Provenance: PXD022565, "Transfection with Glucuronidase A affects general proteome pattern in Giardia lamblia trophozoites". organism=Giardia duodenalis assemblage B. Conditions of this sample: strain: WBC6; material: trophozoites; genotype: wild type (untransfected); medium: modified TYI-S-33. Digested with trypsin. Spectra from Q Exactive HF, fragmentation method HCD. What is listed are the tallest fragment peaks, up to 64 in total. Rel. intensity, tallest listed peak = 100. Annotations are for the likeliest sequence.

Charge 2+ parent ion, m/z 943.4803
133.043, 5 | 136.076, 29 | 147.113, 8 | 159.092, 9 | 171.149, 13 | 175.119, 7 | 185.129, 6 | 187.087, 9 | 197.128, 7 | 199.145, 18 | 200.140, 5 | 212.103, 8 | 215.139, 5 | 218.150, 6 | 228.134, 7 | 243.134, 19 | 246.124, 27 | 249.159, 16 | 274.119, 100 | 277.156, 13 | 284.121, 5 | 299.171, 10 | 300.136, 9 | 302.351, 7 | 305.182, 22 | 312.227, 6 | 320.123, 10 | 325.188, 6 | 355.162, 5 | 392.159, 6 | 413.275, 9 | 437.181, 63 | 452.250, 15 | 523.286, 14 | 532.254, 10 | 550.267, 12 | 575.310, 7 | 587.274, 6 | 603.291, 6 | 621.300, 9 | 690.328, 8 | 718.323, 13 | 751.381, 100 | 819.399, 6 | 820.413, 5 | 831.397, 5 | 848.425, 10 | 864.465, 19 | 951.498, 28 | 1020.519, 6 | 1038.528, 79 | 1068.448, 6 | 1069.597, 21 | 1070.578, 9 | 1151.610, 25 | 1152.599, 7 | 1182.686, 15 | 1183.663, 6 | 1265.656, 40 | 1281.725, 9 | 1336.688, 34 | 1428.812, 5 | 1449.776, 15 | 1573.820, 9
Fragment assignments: 147.113 = y1; 218.150 = y2; 305.182 = y3; 452.250 = y4; 523.286 = y5; 751.381 = y7; 864.465 = y8; 951.498 = y9; 1038.528 = y10; 1151.610 = y11; 1265.656 = y12; 1336.688 = y13; 1449.776 = y14; 274.119 = b2; 437.181 = b3; 550.267 = b4; 621.300 = b5; 848.425 = b7; 200.140 = y2-H2O; 1020.519 = y10-H2O; 532.254 = b4-H2O; 603.291 = b5-H2O; 718.323 = b6-NH3; 831.397 = b7-NH3; 246.124 = a2; 185.129 = int LA; 228.134 = int NL; 249.159 = int YL-CO; 277.156 = int YL; 299.171 = int LAN; 300.136 = int PMA; 136.076 = immonium Y; 159.092 = immonium W
Best hit: SWYLANLSSLPMAFSAK
Reliability: secure, 99%
Alternatives: n/a
Formula: C88H132N20O24S | Monoisotopic mass: 1884.9444 Da | Measured neutral mass: 1884.946 Da | Order not fixed by the main ion series: S1-W2, P11-M12